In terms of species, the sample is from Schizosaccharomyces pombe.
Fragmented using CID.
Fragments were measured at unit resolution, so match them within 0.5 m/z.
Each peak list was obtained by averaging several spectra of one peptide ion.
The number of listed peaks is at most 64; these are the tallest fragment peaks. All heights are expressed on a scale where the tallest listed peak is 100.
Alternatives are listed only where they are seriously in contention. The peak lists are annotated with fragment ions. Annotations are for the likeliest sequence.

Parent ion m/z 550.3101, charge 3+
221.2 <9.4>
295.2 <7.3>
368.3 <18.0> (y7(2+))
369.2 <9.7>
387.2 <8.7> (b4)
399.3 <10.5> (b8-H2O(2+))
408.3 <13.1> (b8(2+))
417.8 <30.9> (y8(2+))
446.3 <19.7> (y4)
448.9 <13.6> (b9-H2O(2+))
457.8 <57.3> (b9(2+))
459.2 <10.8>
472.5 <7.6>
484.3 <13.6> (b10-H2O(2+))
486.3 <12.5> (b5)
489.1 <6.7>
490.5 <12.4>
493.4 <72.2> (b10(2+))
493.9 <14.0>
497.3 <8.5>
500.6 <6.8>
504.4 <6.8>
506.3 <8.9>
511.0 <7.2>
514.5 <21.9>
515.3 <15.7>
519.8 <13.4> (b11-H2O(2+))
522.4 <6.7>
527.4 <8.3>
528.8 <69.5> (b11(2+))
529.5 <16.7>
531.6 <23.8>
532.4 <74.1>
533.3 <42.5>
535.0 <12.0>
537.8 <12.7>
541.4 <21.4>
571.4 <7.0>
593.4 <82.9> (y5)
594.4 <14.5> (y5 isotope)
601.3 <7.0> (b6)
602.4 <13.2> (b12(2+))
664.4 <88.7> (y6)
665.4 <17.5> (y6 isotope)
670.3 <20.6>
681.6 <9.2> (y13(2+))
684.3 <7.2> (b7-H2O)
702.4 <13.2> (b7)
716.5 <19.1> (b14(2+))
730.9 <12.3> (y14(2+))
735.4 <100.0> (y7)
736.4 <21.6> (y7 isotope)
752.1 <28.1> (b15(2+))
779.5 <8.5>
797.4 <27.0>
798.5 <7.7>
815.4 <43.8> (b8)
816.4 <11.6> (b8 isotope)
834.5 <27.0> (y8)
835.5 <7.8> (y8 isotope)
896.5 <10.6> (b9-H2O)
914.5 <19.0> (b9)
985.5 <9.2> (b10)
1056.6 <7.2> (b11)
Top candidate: TSVVVDTLVAAFDIAK
Posterior probability: 99%
Molecular formula: C75H125N17O24; Calculated monoisotopic mass: 1647.9083 Da; Cleavages seen: 13 of 15; From protein: Adenylyl cyclase-associated protein (cap1, P36621); Residues: 454-469; Species: Schizosaccharomyces pombe; Stretches of unproven order: T1-S2, D13-I14